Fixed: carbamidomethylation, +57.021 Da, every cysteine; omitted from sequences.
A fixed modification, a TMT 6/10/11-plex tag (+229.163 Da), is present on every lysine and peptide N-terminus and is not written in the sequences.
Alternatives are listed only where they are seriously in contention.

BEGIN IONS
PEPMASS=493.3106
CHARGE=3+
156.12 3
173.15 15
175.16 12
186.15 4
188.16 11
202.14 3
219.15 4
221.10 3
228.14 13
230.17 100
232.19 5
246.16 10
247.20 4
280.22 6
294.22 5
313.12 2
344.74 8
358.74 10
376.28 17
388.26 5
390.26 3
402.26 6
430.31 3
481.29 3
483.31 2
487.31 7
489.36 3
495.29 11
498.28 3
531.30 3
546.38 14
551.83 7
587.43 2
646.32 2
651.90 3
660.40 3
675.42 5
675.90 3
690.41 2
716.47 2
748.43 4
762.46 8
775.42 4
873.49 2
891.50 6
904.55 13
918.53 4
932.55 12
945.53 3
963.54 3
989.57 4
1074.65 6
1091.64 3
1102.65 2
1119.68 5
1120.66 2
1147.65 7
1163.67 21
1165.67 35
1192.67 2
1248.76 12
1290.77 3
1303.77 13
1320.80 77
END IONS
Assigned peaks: 230.17: whole tag; 294.22: b1++; 358.74: b2++; 376.28: y1; 402.26: b3++; 487.31: prec-H2O+++; 489.36: y2; 495.29: b5++; 546.38: y3; 551.83: b6++; 587.43: b1; 675.42: y4; 716.47: b2; 762.46: y5; 873.49: y6-H2O; 891.50: y6; 904.55: a4; 932.55: b4; 989.57: b5; 1074.65: a6; 1102.65: b6
Peptide: KESEGLK 99%
Explained intensity: 42%; Backbone bonds with an ion: 6 of 6; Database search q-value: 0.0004; From protein: Sterile alpha motif domain-containing protein 9-like (Samd9l, Q69Z37); Residues: 386-392; Neutral mass: 1476.910 Da; Order not shown by the fragments: none

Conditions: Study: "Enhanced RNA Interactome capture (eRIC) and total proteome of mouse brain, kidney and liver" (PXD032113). Derived from Mus musculus. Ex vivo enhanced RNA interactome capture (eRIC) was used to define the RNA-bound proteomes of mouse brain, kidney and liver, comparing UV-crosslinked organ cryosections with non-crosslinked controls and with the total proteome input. Experimental condition: strain: C57BL/6J; genotype: wild type. Proteolysis: trypsin. Instrument used: Orbitrap Fusion Lumos.